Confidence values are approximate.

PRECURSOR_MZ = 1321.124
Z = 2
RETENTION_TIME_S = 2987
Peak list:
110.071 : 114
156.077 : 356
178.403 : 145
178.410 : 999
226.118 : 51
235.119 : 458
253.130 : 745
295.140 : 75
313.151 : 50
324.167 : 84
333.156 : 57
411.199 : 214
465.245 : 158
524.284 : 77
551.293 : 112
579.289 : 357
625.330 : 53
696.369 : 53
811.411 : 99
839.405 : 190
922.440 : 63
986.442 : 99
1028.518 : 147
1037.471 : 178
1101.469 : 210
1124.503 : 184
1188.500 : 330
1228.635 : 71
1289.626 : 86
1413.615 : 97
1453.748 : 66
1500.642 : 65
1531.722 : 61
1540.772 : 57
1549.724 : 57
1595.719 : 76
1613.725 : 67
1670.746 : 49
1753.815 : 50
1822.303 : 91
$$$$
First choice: [TMTpro]-C[Carbamidomethyl]NPYM[Oxidation]DSPQSIGFQATISAPH (almost certain)
Modifications: a TMTpro tag on the N-terminus, carbamidomethylation on C1 and oxidation on M5 | Molecular formula: C108[13C]7H174N28[15N]2O37S2 | Monoisotopic mass: 2640.2273 Da | Matched intensity: 79% | Cleavages seen: 17 of 20 | Organism: Homo sapiens | Observed mass: 2640.233 Da
Ions assigned:
  110.071 immonium H
  156.077 y1
  226.118 int(PQ)
  235.119 y2-H2O
  253.130 y2
  295.140 int(SPQ-H2O)
  313.151 int(SPQ)
  324.167 y3
  333.156 int(GFQ)
  411.199 y4
  465.245 b1
  524.284 y5
  551.293 a2
  579.289 b2
  625.330 y6
  696.369 y7
  811.411 a4
  839.405 b4
  922.440 b5-CH4SO
  986.442 b5
  1028.518 y10
  1037.471 b6-CH4SO
  1101.469 b6
  1124.503 b7-CH4SO
  1188.500 b7
  1228.635 y12
  1413.615 b9
  1453.748 y14
  1500.642 b10
  1540.772 y15
  1549.724 b11-CH4SO
  1595.719 b11-H2O
  1613.725 b11
  1670.746 b12
  1753.815 b13-CH4SO

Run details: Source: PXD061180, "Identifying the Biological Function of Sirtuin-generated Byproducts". The analysed material came from Homo sapiens. Conditions of this sample: strain: HCT116; material: cell lysate; extract: soluble fraction after 48-58 °C heat gradient; multiplexed treatments: water control, O-acetyl-ADP-ribose, ADP-ribose, nicotinamide, NAD, AMP (1 mM each). For digestion, trypsin was used. The mass spectrometer used was Orbitrap Fusion Lumos, with HCD as the fragmentation method.